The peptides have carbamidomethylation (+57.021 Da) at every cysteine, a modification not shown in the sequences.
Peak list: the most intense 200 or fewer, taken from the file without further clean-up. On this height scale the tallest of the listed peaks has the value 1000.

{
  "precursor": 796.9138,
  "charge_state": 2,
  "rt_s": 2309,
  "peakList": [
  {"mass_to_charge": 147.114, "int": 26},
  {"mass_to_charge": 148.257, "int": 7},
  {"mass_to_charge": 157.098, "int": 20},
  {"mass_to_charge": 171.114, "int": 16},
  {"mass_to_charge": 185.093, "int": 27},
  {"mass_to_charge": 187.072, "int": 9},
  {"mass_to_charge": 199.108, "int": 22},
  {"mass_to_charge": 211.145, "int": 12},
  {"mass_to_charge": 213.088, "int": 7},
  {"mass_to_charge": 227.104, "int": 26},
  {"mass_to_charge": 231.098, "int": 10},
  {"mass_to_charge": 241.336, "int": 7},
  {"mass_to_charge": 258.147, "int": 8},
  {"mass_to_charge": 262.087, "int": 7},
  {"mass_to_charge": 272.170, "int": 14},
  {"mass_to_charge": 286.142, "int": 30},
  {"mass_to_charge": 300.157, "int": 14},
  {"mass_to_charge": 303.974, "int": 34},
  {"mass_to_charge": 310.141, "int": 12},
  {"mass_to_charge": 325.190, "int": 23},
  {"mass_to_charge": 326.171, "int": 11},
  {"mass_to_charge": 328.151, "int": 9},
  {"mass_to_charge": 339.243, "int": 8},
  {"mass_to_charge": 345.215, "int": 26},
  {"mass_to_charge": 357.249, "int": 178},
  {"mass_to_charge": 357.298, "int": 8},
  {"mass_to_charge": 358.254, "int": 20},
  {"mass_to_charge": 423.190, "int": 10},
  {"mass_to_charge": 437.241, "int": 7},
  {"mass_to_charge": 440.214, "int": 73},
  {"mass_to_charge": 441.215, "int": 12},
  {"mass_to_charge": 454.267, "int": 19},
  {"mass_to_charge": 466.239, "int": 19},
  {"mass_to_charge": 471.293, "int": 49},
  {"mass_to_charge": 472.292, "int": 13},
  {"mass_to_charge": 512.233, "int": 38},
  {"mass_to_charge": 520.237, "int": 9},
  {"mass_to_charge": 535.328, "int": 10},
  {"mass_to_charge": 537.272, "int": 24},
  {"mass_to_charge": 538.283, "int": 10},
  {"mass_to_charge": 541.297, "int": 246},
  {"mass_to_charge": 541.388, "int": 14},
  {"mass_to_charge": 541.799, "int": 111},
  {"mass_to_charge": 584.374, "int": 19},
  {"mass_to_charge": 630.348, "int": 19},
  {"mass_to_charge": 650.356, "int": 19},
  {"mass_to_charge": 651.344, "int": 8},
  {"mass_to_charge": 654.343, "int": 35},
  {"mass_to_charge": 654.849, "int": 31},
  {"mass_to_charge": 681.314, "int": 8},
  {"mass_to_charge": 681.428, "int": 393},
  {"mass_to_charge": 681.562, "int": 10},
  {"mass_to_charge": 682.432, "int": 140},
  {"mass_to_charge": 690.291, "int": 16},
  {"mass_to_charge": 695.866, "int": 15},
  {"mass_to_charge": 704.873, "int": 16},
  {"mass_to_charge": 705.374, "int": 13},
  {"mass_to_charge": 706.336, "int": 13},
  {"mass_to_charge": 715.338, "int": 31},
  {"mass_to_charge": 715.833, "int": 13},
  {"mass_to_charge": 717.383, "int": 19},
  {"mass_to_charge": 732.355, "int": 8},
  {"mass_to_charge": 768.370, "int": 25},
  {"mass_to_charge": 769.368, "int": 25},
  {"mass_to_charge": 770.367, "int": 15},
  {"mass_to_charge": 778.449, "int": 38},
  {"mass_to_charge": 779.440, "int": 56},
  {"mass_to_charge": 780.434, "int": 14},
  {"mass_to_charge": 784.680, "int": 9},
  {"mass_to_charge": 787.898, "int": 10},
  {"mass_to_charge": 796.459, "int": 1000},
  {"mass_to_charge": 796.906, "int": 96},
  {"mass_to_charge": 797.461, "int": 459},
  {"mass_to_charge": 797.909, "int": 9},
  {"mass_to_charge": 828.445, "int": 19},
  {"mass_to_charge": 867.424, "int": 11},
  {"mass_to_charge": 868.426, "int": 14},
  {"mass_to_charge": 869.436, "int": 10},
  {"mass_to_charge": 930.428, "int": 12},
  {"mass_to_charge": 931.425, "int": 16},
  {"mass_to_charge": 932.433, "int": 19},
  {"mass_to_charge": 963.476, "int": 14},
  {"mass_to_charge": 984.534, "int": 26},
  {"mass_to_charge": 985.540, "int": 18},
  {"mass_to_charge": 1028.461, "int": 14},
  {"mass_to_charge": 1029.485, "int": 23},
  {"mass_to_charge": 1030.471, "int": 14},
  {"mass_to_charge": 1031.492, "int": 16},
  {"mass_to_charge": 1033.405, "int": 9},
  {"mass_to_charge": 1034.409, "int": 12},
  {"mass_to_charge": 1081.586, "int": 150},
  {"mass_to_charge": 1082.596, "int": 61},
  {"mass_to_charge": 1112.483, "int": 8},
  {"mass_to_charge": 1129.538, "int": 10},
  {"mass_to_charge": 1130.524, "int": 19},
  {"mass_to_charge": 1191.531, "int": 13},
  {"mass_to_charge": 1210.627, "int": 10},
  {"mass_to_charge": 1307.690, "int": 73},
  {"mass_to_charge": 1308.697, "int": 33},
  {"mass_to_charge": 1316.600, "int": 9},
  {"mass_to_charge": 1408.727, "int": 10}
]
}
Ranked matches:
1. SPTPEPPAVSPSTPTK, near certain, 99%
PTMs: none
Chemical formula: C70H113N17O25
Cleavages seen: 10 of 15
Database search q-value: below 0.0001
Species: Bos taurus
Observed mass: 1591.813 Da
Fragment matches: {"147.114": "y1", "157.098": "a2", "185.093": "b2", "258.147": "a3", "286.142": "b3", "300.157": "int TPT", "310.141": "int TPE-H2O", "328.151": "int TPE", "345.215": "y3", "512.233": "b5", "541.297": "y11²⁺", "541.799": "y11²⁺ iso1", "630.348": "y6", "654.343": "y13²⁺", "654.849": "y13²⁺ iso1", "695.866": "y14-H2O²⁺", "704.873": "y14²⁺", "705.374": "y14²⁺ iso1", "706.336": "b7", "717.383": "y7", "787.898": "prec-H2O²⁺", "796.906": "prec²⁺", "963.476": "b10", "984.534": "y10", "985.540": "y10 iso1", "1081.586": "y11", "1082.596": "y11 iso1", "1129.538": "b12-H2O", "1210.627": "y12", "1307.690": "y13", "1308.697": "y13 iso1", "1408.727": "y14"}

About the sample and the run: The sample material stems from Bos taurus. Digestion was done with trypsin. Mass spectrometer Q Exactive, fragmentation HCD.